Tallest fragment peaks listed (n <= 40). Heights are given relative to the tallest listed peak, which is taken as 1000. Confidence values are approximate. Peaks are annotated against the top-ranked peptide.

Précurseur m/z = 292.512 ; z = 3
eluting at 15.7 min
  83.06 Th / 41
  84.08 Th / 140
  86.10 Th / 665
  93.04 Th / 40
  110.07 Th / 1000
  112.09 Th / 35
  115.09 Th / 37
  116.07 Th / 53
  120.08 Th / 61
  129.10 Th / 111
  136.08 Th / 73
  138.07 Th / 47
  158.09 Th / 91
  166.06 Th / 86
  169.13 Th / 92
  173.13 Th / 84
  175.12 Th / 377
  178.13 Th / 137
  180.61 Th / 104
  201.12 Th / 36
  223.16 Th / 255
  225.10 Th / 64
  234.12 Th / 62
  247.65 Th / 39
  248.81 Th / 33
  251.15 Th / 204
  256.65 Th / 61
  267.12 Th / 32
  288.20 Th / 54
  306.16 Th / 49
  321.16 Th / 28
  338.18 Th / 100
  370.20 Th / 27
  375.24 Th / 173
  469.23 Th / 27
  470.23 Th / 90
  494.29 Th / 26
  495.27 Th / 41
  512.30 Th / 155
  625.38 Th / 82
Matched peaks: y1+ +R 175.12 | y2+ +I 288.20 | y3+ +S 375.24 | y4+ +H 512.30 | y4++ 256.65 | y5+ +L 625.38 | b2+ +LH 251.15 | y1-NH3+ 158.09 | y4-H2O+ 494.29 | y4-NH3+ 495.27 | y4-H2O++ 247.65 | a2+ 223.16 | internal SI-CO 173.13 | internal SI 201.12 | internal HS 225.10 | internal LHS 338.18 | imm. L/I 86.10 | imm. H 110.07 | imm. R-NH3 112.09
Interpretation: LHLHSIR (near certain)
Elemental formula: C39H66N14O9
Explained intensity: 72%
Backbone bonds with an ion: 5 of 6
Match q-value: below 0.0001
From protein: ADP ribosylation factor ARF1 (ARF1, S8GTP2)
Residues: 514-520
Protein's organism: Toxoplasma gondii
Neutral mass: 874.514 Da
Residues the ladder does not order: L1-H2

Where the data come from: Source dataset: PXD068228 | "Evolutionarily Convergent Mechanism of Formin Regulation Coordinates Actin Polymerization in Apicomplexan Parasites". Sample source (organism): Toxoplasma gondii ME49. The sample: strain: ME49; extract: in-gel tryptic digest. Peptides were produced with trypsin as the protease. Run on Orbitrap Eclipse.